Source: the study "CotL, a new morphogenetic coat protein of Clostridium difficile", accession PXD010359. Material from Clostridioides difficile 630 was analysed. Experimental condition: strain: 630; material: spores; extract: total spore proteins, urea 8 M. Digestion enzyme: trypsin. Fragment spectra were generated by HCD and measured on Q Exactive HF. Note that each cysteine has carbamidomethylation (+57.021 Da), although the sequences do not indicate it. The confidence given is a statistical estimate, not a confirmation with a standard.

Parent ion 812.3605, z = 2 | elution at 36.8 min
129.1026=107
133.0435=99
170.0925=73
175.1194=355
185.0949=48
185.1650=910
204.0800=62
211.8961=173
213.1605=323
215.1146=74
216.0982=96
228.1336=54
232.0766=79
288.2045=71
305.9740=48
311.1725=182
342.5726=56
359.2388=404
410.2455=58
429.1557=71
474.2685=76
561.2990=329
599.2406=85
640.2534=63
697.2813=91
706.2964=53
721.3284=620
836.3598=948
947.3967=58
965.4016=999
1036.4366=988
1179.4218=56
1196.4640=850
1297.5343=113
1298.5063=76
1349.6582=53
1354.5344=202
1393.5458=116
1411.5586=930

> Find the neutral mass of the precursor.
1622.706 Da, calculated as (m/z − 1.00728) × 2.

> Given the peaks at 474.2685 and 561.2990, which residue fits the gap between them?
The gap is 87.0305, which matches serine (S), residue mass 87.0320.

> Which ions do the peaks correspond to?
m/z 175.1194: y1
m/z 288.2045: y2
m/z 359.2388: y3
m/z 474.2685: y4
m/z 561.2990: y5
m/z 721.3284: y6
m/z 836.3598: y7
m/z 965.4016: y8
m/z 1036.4366: y9
m/z 1196.4640: y10
m/z 1297.5343: y11
m/z 1354.5344: y12
m/z 1411.5586: y13
m/z 213.1605: b2
m/z 947.3967: y8-H2O
m/z 640.2534: y11-H2O^2
m/z 1393.5458: y13-H2O
m/z 697.2813: y13-H2O^2
m/z 410.2455: b5-H2O
m/z 185.1650: a2
m/z 204.0800: int(CA-CO)
m/z 216.0982: int(GGT)
m/z 228.1336: int(LGG)
m/z 232.0766: int(CA)
m/z 133.0435: imm(C(cam))

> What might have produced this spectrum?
{"VLGGTCAEDCSDAIR": "very strong"}

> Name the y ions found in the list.
y1, y2, y3, y4, y5, y6, y7, y8, y9, y10, y11, y12 and y13.

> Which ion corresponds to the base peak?
m/z 965.4016: y8, the last 8 residues (EDCSDAIR), charge 1+.

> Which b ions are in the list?
b2.